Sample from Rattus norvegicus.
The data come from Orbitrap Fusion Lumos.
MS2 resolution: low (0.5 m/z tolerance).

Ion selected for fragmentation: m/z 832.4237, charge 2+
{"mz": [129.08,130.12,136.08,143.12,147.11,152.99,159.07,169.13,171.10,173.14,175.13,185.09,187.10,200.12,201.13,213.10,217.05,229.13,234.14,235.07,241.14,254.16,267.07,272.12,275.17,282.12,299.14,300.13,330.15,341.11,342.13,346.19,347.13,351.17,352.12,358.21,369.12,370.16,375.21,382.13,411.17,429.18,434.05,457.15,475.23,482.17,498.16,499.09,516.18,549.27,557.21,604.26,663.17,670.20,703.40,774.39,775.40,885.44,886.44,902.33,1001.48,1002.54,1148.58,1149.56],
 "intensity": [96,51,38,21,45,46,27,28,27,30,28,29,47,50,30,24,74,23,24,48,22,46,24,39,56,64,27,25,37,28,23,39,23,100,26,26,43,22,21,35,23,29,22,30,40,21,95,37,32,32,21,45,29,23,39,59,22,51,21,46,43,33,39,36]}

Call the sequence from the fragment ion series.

The 2+ precursor at m/z 832.4237 corresponds to a neutral mass of 1662.833 Da.

The y ions, taken from the C-terminus, build up from water plus a proton (19.018):
y1 147.11: +128.09 = K/Q
y2 275.17: +128.06 = K/Q
y3 346.19: +71.02 = A
y4 475.23: +129.04 = E
y5 604.26: +129.03 = E
y6 703.40: +99.14 = V
y7 774.39: +70.99 = A
y8 902.33: +127.94 = K/Q
y9 1001.48: +99.15 = V
y10 1148.58: +147.10 = F
Subtracting the last y ion from MH+: 515.26 = unidentified residues

Reading the b ions from the N-terminus, with a proton (1.007) as the start:
b ion 282.12: +281.11 = unidentified residues
b ion 369.12: +87.00 = S
b ion 516.18: +147.06 = tentatively F, or M(+15.99)
b ion 663.17: +146.99 = F

Sequence with mass gaps: [281.11]S[147.06]FV(K/Q)AVEEA(K/Q)(K/Q).

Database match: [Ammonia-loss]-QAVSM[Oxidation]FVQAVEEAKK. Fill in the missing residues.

281.11 = [Ammonia-loss]-QAV (calculated 281.138)
147.06 = M[Oxidation] (calculated 147.035)
The whole peptide comes to 1662.829 Da, against 1662.833 measured.

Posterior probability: 0.99
Peak assignments:
| m/z | ion |
|---|---|
| 129.08 | y1-H2O |
| 147.11 | y1 |
| 254.16 | a3 |
| 275.17 | y2 |
| 282.12 | b3 |
| 341.11 | a4 |
| 346.19 | y3 |
| 351.17 | b4-H2O |
| 369.12 | b4 |
| 457.15 | y4-H2O |
| 475.23 | y4 |
| 498.16 | b5-H2O |
| 499.09 | b5-H2O M+1 |
| 516.18 | b5 |
| 604.26 | y5 |
| 663.17 | b6 |
| 703.40 | y6 |
| 774.39 | y7 |
| 775.40 | y7 M+1 |
| 902.33 | y8 |
| 1001.48 | y9 |
| 1002.54 | y9 M+1 |
| 1148.58 | y10 |